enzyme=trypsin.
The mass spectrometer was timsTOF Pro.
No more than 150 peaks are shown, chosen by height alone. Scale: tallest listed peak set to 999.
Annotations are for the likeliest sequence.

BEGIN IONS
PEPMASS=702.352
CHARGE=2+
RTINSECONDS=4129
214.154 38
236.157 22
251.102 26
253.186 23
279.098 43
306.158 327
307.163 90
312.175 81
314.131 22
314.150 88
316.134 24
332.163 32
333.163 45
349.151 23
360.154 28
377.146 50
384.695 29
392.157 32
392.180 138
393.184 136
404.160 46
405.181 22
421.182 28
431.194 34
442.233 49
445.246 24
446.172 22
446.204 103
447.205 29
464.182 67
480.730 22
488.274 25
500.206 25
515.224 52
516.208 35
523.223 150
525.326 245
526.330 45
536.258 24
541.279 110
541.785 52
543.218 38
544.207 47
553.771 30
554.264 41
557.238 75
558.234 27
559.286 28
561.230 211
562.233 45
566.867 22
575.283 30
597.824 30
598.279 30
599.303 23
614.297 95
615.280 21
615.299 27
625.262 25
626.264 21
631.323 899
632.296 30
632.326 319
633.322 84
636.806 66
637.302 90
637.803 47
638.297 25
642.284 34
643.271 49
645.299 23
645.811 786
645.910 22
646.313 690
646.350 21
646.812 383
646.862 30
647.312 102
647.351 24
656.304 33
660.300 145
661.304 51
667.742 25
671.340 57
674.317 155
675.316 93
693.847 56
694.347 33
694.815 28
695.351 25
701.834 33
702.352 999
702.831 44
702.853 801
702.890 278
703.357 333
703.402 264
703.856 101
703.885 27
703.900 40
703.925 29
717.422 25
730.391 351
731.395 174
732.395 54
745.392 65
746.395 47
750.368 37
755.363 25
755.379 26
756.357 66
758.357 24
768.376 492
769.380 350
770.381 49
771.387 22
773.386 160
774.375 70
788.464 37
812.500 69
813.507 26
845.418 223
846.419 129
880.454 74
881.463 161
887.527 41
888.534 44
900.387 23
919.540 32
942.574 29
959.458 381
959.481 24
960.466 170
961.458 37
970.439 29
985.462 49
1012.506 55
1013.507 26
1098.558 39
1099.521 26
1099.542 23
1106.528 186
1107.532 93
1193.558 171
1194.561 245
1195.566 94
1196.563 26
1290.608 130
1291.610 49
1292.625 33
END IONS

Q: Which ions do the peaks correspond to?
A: y2 +MR at 306.158; y3 +D at 421.182; y5 +PL at 631.323; y6 +V at 730.391; y7 +D at 845.418; y8 +N at 959.458; y9 +F at 1106.528; y9^2+ at 553.771; y10 +S at 1193.558; y11 +P at 1290.608; y11^2+ at 645.811; b4 at 445.246; b5 +N at 559.286; b6 +D at 674.317; b7 +V at 773.386; b10 +PLD at 1098.558; y3-NH3 at 404.160; y5-NH3 at 614.297; y11-H2O^2+ at 636.806; y11-NH3^2+ at 637.302; b5-H2O at 541.279; b6-H2O at 656.304; b7-H2O at 755.379; b7-NH3 at 756.357; a7 at 745.392; prec-NH3^2+ at 693.847; prec^2+ at 702.352; int. PSF-H2O at 314.150; int. PSF at 332.163; int. SFN at 349.151; int. FND at 377.146; int. PSFN at 446.204; int. PSFND at 561.230; int. PSFNDV at 660.300; y2 M+1 at 307.163; int. PSFN M+1 at 447.205; int. PSFND M+1 at 562.233; y5-NH3 M+1 at 615.299; y5 M+1 at 632.326; y11-NH3^2+ M+1 at 637.803; y11^2+ M+1 at 646.313; y11^2+ M+2 at 646.812; y11^2+ M+3 at 647.312; int. PSFNDV M+1 at 661.304; b6 M+1 at 675.316; prec-NH3^2+ M+1 at 694.347; prec^2+ M+1 at 702.853; prec^2+ M+2 at 703.357; prec^2+ M+3 at 703.856; y6 M+1 at 731.395; y6 M+2 at 732.395; a7 M+1 at 746.395; y7 M+1 at 846.419; y8 M+1 at 960.466; y9 M+1 at 1107.532; y10 M+1 at 1194.561; y10 M+2 at 1195.566; y10 M+3 at 1196.563; y11 M+1 at 1291.610

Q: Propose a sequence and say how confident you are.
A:
1) IPSFNDVPLDMR, 0.99
Probable co-eluting peptide: DYLMIPPFDHR (2+), giving b2 at 279.098; y2 at 312.175; b3 at 392.180; b4 at 523.223; y6 at 768.376; y7 at 881.463; y8 at 1012.506